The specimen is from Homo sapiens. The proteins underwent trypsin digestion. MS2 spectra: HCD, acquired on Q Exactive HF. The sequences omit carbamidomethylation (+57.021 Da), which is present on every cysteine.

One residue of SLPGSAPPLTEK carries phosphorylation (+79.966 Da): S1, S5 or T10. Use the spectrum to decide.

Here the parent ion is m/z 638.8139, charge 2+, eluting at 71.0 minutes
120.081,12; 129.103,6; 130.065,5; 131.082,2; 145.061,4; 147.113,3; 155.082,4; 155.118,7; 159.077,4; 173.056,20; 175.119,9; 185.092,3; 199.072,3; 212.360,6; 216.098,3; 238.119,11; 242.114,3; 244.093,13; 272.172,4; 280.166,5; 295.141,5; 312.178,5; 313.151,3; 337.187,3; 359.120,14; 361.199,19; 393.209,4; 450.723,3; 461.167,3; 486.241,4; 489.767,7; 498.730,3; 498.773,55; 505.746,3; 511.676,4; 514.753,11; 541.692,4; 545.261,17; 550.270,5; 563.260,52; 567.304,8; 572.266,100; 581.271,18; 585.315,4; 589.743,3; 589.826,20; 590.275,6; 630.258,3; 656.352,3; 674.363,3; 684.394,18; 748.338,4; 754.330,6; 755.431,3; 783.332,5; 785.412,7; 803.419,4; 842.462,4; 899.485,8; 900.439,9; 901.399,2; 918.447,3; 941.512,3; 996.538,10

The position is S1, as in S[+79.9663]LPGSAPPLTEK. A fit to y10^2 at 498.773, y9 at 899.485 and y10 at 996.538 is obtained with S1 and not with S5. y10^2 at 498.773, y6 at 684.394 and y10 at 996.538: consistent with S1, not with T10.

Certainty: almost certain, 99%
Assigned peaks: 498.77 [y10^2], 589.83 [p-H3PO4^2], 684.39 [y6], 996.54 [y10], 899.49 [y9], 489.77 [y10-H2O^2], 129.10 [y1-H2O], 280.17 [b3-H3PO4], 842.46 [y8], 313.15 [internal-PGSA], 147.11 [y1], 755.43 [y7], 216.10 [internal-GSA], 242.11 [internal-PGS], 337.19 [b4-H3PO4]